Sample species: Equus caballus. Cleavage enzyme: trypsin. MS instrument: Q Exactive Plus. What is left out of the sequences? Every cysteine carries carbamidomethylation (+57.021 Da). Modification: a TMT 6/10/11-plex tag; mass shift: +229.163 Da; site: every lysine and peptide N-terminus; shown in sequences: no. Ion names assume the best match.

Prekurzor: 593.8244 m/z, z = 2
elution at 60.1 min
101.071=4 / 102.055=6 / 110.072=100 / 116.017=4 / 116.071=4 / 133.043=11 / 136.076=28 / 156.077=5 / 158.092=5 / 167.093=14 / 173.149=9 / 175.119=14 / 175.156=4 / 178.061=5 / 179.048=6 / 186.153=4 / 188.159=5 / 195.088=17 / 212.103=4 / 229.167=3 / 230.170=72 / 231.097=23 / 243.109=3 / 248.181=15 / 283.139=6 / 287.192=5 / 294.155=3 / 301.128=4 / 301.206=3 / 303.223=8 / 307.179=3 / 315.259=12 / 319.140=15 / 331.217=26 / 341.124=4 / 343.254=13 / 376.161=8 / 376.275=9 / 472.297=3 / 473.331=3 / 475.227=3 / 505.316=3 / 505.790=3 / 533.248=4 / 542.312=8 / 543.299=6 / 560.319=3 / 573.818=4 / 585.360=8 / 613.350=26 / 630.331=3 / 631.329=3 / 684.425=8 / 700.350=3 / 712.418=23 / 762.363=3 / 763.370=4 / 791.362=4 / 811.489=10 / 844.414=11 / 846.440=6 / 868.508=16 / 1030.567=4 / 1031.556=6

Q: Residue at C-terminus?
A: Tyrosine (Y)

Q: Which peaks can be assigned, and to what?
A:
mz,ion
319.140,y2
376.161,y3
475.227,y4
331.217,b1
542.312,b3
613.350,b4
712.418,b5
811.489,b6
868.508,b7
301.128,y2-H2O
303.223,a1
684.425,a5
167.093,int(GH-CO)
195.088,int(GH)
212.103,int(PN)
283.139,int(PNA)
294.155,int(VGH)
110.072,imm(H)
136.076,imm(Y)
230.170,whole tag

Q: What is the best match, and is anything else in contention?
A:
1) TPNAVVGHY 99%

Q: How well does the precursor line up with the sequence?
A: Calc. m/z 593.8245, error -0.2 ppm.

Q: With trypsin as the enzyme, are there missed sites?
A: It has none.